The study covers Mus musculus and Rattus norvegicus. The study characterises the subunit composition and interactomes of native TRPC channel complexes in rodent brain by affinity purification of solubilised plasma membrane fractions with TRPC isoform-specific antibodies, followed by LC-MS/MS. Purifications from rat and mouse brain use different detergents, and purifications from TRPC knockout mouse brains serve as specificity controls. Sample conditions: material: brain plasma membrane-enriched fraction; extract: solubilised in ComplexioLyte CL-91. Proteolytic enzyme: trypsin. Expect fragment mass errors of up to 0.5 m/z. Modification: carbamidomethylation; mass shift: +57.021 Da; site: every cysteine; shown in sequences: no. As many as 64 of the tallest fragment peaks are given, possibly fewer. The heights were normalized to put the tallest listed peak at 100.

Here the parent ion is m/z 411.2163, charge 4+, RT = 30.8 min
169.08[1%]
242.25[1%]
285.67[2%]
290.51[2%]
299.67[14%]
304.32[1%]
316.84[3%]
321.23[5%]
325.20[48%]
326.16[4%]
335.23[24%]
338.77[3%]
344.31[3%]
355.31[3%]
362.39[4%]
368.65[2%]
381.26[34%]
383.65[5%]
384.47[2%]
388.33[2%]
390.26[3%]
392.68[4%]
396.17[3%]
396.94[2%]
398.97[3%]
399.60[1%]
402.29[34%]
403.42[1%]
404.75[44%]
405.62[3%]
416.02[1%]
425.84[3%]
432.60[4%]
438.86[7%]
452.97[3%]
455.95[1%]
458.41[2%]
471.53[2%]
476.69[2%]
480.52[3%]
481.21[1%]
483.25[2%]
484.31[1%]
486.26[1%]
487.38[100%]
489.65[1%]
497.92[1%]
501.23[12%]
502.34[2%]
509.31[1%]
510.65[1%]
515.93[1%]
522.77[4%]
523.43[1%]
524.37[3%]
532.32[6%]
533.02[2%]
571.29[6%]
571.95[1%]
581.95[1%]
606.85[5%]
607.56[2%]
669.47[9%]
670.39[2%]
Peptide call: RVASSPAPPEGPSHPR, 90%
PTMs: none
Calculated monoisotopic mass: 1640.8383 Da
Precursor mass error: -1.3 ppm
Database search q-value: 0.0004
Order not shown by the fragments: R1-S5, P9-R16
Fragment matches:
438.86 y8++
487.38 y9++
325.20 y9+++
522.77 y10++
571.29 y11++
381.26 y11+++
501.23 b5
299.67 b6++
669.47 b7
335.23 b7++
502.34 b5 iso1
670.39 b7 iso1